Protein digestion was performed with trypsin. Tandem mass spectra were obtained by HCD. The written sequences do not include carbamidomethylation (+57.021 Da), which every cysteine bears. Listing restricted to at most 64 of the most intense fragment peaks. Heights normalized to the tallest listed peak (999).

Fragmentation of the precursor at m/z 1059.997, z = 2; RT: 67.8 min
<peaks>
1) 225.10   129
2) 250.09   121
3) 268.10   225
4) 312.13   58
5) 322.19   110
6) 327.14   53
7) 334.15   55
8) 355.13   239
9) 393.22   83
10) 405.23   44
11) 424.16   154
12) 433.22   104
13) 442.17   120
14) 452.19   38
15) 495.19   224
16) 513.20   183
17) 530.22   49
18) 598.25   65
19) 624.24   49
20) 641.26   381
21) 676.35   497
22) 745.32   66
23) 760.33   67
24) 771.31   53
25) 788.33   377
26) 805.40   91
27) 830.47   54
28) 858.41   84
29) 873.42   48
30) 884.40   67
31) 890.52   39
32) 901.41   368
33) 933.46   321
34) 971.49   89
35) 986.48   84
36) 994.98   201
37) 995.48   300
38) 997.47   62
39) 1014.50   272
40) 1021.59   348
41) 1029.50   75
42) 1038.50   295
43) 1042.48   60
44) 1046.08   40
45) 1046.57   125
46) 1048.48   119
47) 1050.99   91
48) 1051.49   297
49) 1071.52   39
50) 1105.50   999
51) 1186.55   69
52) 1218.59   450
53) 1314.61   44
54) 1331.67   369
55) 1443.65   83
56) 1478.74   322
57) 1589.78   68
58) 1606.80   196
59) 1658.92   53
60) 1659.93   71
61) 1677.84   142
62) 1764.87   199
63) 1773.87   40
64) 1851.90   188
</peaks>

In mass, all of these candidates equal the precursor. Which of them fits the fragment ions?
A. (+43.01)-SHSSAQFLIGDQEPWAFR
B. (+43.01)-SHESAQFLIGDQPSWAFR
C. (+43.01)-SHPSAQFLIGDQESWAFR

The answer is A. Count of matched b and y ions: 27 for A, 5 for B and 6 for C.

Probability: 99%
Peak assignments: 225.10 -> int. HS | 250.09 -> b2-H2O | 268.10 -> b2 | 312.13 -> int. HSS | 322.19 -> y2 | 327.14 -> a3 | 355.13 -> b3 | 393.22 -> y3 | 424.16 -> b4-H2O | 442.17 -> b4 | 495.19 -> b5-H2O | 513.20 -> b5 | 624.24 -> b6-NH3 | 641.26 -> b6 | 676.35 -> y5 | 760.33 -> a7 | 771.31 -> b7-NH3 | 788.33 -> b7 | 805.40 -> y6 | 873.42 -> a8 | 901.41 -> b8 | 933.46 -> y7 | 994.98 -> y17++ | 995.48 -> y17++ isotope | 997.47 -> b9-NH3 | 1014.50 -> b9 | 1048.48 -> y8 | 1050.99 -> prec-H2O++ | 1051.49 -> prec-NH3++ | 1071.52 -> b10 | 1105.50 -> y9 | 1186.55 -> b11 | 1218.59 -> y10 | 1314.61 -> b12 | 1331.67 -> y11 | 1443.65 -> b13 | 1478.74 -> y12 | 1589.78 -> y13-NH3 | 1606.80 -> y13 | 1677.84 -> y14 | 1764.87 -> y15 | 1851.90 -> y16